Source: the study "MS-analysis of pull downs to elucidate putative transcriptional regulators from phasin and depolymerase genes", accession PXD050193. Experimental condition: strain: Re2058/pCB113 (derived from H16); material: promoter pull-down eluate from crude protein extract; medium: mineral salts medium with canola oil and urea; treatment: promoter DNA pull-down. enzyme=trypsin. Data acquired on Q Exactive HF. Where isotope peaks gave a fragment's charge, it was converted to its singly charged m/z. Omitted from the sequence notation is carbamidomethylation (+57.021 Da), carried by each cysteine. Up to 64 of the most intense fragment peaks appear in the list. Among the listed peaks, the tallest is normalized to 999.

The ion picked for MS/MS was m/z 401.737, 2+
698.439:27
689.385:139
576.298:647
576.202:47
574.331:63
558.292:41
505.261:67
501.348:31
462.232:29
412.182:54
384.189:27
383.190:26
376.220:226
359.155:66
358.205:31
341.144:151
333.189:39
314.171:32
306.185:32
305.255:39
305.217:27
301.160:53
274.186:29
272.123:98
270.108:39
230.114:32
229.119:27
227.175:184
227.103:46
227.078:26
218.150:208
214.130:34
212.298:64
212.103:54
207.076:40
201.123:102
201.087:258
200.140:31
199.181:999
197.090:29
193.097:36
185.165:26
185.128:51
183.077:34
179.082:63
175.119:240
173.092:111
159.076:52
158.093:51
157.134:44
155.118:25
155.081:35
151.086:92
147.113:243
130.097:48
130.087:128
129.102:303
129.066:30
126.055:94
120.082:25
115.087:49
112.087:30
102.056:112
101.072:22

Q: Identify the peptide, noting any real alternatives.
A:
- IIAEASAK	very strong

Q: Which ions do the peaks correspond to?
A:
y1 147.11
y2 218.15
y4 376.22
y5 505.26
y6 576.30
y7 689.39
b2 227.18
y1-H2O 129.10
y1-NH3 130.09
y2-H2O 200.14
y2-NH3 201.12
y4-H2O 358.21
y6-H2O 558.29
a2 199.18
int(IA-CO) 157.13
int(AS) 159.08
int(AE-CO) 173.09
int(AE-H2O) 183.08
int(IA) 185.13
int(AE) 201.09
int(ASA-H2O) 212.10
int(ASA) 230.11
int(AEA) 272.12
int(IAE) 314.17
int(AEAS) 359.16
imm E 102.06

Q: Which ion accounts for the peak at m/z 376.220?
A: The peak at m/z 376.220 is y4: the last 4 residues (ASAK), charge 1+.